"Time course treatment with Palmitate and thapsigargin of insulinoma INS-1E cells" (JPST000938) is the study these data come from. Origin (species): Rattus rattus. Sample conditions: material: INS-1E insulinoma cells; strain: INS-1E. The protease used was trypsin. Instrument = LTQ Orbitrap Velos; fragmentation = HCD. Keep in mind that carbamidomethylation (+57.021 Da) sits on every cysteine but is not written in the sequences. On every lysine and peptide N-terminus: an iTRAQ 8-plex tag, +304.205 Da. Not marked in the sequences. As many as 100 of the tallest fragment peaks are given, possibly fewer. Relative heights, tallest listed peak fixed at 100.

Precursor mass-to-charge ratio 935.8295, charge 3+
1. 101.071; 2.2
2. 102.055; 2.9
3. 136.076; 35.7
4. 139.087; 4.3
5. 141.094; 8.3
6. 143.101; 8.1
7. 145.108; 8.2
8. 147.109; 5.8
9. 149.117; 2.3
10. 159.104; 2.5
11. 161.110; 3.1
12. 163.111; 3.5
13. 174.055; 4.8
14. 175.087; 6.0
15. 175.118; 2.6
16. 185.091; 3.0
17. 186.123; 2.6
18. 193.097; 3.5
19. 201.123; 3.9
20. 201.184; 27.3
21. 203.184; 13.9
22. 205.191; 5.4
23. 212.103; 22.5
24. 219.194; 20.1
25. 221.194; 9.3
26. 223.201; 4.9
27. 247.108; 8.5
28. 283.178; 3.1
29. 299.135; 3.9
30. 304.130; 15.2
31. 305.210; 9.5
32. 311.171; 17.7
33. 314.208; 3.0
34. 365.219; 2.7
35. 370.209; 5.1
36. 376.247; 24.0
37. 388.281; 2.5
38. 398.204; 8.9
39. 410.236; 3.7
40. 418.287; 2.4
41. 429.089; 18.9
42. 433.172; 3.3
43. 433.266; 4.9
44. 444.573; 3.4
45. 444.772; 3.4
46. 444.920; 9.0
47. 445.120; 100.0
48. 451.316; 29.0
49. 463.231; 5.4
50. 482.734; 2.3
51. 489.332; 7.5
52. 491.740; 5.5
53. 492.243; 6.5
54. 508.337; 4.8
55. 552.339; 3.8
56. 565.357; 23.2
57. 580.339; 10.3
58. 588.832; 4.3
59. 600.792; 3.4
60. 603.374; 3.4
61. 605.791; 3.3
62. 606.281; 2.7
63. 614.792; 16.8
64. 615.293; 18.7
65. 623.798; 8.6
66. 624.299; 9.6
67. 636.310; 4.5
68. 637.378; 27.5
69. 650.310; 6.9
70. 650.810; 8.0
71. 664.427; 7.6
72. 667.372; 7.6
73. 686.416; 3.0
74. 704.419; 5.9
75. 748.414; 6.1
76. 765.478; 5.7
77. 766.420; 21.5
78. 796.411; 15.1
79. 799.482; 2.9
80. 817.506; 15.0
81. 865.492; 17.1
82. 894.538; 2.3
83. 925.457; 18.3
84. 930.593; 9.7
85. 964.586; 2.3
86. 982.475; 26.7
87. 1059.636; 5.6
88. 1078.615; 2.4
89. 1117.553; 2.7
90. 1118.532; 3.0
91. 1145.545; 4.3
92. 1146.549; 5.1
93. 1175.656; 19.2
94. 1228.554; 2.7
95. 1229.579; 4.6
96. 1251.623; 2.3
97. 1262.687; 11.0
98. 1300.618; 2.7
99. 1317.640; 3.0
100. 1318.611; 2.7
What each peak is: 451.316 -> y1 +K, 637.378 -> y3 +GE, 766.420 -> y4 +E, 865.492 -> y5 +V, 1078.615 -> y7 +NV, 1175.656 -> y8 +P, 1262.687 -> y9 +S, 376.247 -> b1 +A, 433.266 -> b2 +G, 580.339 -> b3 +F, 667.372 -> b4 +S, 796.411 -> b5 +E, 925.457 -> b6 +E, 982.475 -> b7 +G, 1145.545 -> b8 +Y, 1317.640 -> b10 +TA, 748.414 -> y4-H2O, 1228.554 -> b9-H2O, 552.339 -> a3, 1117.553 -> a8, 299.135 -> internal SPN, 311.171 -> internal PNV, 314.208 -> internal LIS, 398.204 -> internal SPNV, 410.236 -> internal PNVV, 102.055 -> E immonium, 136.076 -> Y immonium, 305.210 -> cleaved tag, 1146.549 -> b8 13C
Proposed sequence: AGFSEEGYTALISPNVVEGEK (0.99)
PTMs: only the fixed ones
Monoisotopic mass: 2804.4694 Da
Intensity explained: 38%
Backbone bonds with an ion: 16 of 20
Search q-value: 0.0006
Residues whose order the peaks leave open: T9-A10, N15-V16, G19-E20